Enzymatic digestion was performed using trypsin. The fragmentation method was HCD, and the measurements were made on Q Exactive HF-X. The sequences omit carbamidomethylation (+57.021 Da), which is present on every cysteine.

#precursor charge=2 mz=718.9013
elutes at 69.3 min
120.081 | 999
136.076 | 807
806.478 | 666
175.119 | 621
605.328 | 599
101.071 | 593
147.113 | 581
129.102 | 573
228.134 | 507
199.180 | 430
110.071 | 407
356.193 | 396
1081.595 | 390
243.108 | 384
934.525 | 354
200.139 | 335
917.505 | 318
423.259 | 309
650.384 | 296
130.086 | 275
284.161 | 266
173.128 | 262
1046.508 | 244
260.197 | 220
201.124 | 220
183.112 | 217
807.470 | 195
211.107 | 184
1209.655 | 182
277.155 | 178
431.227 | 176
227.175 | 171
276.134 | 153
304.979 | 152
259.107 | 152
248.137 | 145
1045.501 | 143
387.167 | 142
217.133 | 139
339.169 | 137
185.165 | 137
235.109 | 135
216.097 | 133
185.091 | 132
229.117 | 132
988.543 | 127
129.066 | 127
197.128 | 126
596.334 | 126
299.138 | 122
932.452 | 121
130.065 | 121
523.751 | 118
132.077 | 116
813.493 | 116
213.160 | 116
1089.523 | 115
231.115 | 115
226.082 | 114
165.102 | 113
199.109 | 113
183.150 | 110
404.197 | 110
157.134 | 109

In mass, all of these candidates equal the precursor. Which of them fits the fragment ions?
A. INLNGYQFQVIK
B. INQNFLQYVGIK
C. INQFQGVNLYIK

The answer is C.

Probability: 99%
Explained peaks: 101.071 is imm Q, 120.081 is imm F, 129.102 is y1-H2O, 130.086 is y1-NH3, 136.076 is imm Y, 147.113 is y1, 200.139 is a2, 211.107 is b2-NH3, 228.134 is b2, 243.108 is int. NQ, 248.137 is int. QF-CO, 260.197 is y2, 276.134 is int. QF, 277.155 is int. LY, 339.169 is b3-NH3, 356.193 is b3, 423.259 is y3, 605.328 is y10++, 650.384 is y5, 806.478 is y7, 917.505 is y8-NH3, 934.525 is y8, 1081.595 is y9, 1209.655 is y10